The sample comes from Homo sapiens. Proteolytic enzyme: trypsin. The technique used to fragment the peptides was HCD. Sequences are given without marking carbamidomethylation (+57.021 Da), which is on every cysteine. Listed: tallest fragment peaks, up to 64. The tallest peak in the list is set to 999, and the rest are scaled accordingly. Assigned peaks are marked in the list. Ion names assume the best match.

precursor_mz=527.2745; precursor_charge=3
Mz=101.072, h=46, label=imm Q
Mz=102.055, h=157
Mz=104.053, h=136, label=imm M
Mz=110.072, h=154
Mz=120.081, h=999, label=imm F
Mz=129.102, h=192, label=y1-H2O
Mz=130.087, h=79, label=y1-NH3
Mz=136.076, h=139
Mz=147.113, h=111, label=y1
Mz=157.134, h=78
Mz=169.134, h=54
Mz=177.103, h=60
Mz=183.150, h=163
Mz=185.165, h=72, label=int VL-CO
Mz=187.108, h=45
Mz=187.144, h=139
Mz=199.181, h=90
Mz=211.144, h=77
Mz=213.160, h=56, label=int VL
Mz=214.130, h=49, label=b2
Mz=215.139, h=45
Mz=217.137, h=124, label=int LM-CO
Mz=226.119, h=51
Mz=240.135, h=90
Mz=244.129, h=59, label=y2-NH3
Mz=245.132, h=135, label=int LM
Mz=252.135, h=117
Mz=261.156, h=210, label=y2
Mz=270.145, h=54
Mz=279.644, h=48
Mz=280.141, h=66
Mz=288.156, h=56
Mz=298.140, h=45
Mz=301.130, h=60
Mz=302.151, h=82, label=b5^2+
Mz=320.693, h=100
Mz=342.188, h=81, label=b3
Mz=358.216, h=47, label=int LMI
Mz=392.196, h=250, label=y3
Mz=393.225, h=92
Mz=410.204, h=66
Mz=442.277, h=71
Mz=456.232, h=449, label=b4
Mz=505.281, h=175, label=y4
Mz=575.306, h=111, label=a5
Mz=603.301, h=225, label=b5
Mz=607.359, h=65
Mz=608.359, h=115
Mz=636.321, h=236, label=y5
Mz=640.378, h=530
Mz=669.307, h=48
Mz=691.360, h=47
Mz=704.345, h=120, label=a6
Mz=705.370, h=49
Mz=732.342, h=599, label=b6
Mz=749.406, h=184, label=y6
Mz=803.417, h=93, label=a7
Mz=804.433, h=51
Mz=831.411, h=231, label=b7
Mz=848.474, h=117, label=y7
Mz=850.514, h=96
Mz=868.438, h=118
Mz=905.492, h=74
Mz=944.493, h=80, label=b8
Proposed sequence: RGQNFQ[+0.9840]VLMIMNK, near certain
Modified residues: deamidation on Q6 | Backbone bonds with an ion: 11 of 12 | Source protein: Protein-glutamine gamma-glutamyltransferase E (TGM3, Q08188) | Taxon: Homo sapiens | Neutral mass: 1578.802 Da | Residues whose order the peaks leave open: R1-G2